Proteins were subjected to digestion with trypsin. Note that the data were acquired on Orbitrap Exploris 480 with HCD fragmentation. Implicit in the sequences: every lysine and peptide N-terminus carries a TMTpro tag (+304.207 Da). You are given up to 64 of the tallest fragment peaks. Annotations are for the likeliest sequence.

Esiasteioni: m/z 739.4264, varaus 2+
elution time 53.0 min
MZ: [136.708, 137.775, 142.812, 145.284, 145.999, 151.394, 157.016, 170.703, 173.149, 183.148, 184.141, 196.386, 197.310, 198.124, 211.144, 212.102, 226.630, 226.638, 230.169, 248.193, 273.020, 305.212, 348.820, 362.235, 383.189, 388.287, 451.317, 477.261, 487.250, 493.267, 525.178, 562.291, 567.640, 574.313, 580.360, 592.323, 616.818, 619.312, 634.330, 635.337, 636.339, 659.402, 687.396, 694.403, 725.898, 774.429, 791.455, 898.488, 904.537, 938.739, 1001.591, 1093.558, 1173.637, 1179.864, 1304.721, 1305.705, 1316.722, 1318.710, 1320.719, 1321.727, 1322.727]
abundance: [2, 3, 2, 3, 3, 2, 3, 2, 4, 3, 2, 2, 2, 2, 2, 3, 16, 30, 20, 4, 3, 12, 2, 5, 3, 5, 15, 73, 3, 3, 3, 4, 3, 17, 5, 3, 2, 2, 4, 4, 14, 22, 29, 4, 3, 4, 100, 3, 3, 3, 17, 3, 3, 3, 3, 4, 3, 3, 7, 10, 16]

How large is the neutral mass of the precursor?
The value is 1476.838 Da, the product of (m/z − 1.00728) and 2.

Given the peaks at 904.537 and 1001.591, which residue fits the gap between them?
The gap equals 97.054 and corresponds to proline (P), which has a residue mass of 97.053.

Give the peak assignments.
451.317 -> y(1) +K | 580.360 -> y(2) +E | 694.403 -> y(3) +N | 791.455 -> y(4) +P | 904.537 -> y(5) +I | 1001.591 -> y(6) +P | 362.235 -> b(1) +G | 477.261 -> b(2) +D | 574.313 -> b(3) +P | 687.396 -> b(4) +I | 898.488 -> b(6) +PN | 774.429 -> y(4)-17 | 659.402 -> a(4) | 183.148 -> internal PI-28 | 211.144 -> internal PI | 212.102 -> internal PN | 305.212 -> intact tag

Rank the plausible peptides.
GDPIPNEK
P(correct): 99%
Also possible: n/a

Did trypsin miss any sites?
No.